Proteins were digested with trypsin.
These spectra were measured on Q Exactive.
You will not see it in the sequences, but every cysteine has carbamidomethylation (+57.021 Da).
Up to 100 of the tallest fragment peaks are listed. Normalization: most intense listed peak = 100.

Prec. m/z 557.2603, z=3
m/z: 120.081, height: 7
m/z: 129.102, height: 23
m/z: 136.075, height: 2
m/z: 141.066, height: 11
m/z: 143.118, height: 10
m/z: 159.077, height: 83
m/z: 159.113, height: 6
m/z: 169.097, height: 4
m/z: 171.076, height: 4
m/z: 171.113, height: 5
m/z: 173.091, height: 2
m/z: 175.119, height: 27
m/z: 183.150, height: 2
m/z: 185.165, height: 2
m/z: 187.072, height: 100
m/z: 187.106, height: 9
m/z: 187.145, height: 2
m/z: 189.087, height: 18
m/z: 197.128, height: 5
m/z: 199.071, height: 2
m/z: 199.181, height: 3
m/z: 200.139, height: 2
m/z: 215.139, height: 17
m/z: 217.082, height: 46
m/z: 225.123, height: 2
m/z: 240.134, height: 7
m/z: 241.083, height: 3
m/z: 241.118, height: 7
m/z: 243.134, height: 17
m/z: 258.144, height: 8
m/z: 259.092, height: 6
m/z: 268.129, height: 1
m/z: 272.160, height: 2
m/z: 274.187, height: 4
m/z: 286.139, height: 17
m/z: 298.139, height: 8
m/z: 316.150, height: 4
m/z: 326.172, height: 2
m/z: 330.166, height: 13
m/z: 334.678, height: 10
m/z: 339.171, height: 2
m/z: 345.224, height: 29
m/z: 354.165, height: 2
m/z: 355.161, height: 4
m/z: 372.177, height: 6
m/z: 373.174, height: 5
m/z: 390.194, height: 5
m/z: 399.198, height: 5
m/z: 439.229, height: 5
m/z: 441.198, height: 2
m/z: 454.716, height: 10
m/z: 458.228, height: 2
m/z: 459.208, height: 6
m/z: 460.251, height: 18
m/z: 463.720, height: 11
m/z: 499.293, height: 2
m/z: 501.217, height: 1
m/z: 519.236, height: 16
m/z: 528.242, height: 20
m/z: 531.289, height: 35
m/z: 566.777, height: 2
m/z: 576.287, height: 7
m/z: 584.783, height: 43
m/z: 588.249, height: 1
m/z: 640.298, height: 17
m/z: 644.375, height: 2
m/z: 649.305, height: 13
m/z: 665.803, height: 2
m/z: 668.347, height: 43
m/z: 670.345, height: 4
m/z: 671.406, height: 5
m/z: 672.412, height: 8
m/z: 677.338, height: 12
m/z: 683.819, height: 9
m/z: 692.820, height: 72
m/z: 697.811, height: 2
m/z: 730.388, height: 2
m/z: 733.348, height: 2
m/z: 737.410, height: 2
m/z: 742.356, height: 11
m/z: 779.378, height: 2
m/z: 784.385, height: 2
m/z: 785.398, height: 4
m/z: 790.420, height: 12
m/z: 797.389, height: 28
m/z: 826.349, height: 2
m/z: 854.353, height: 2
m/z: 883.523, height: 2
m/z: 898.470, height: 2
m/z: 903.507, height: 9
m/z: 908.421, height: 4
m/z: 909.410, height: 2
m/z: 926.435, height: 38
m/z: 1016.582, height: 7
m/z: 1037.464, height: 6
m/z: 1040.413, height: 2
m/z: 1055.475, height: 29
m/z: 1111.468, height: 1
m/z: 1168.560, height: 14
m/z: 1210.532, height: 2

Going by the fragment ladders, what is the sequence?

Neutral precursor mass: 1668.759 Da, from m/z 557.2603 at charge 3+.

The y series is read from the C-terminus and starts from water plus a proton (19.018):
y1 175.119: +156.101 = R
y2 274.187: +99.068 = V
y3 345.224: +71.037 = A
y4 460.251: +115.027 = D
y5 531.289: +71.038 = A
y6 668.347: +137.058 = H
y7 797.389: +129.042 = E
y8 926.435: +129.046 = E
y9 1055.475: +129.040 = E
y10 1168.560: +113.085 = L/I
From the last y ion to the intact peptide (MH+): 501.21 = a gap of unknown composition

b series, N-terminal residue first, counted from a proton (1.007):
b(n) 187.072: +186.065 = a gap (could be W, or A + D, or E + G, in either order)
b(n) 286.139: +99.067 = V
b(n) 373.174: +87.035 = S
b(n) 1210.532: +837.358 = a gap of unknown composition

Joining the ladders at b 373.174 and y 1168.560: 129.04 = E

These steps get as far as {186.065}VSELEEEHADAVR, leaving the gaps open. Mass does not tell L from I, so L stands for either.

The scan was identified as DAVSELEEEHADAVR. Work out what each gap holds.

DA weighs 186.064, for the gap of 186.065.
Peptide mass: 1668.759 Da (calculated).

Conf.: almost certain, 99%
Fragment annotation: internal AV-CO (143.118), a2 (159.077), internal VS-CO (159.113), internal VS-H2O (169.097), internal AV (171.113), y1 (175.119), b2 (187.072), internal VS (187.106), internal SE-CO (189.087), internal SE-H2O (199.071), internal EL-CO (215.139), internal SE (217.082), internal EL-H2O (225.123), internal EE-H2O (241.083), internal EL (243.134), a3 (258.144), internal EE (259.092), b3-H2O (268.129), y2 (274.187), b3 (286.139), internal VSE-H2O (298.139), internal VSE (316.150), internal SEL (330.166), y6++ (334.678), y3 (345.224), internal ELE-H2O (354.165), b4-H2O (355.161), internal ELE (372.177), b4 (373.174), y7-H2O++ (390.194), y7++ (399.198), y8-H2O++ (454.716), internal SELE (459.208), y4 (460.251), y8++ (463.720), internal ELEE (501.217), y9-H2O++ (519.236), y9++ (528.242), y5 (531.289), y10++ (584.783), y11-H2O++ (640.298), y11++ (649.305), y6 (668.347), y12-H2O++ (683.819), y12++ (692.820), y13-H2O++ (733.348), y13++ (742.356), y7-H2O (779.378), y7 (797.389), y8-H2O (908.421), y8-NH3 (909.410), y8 (926.435), y9-H2O (1037.464), y9 (1055.475), y10 (1168.560), b11 (1210.532)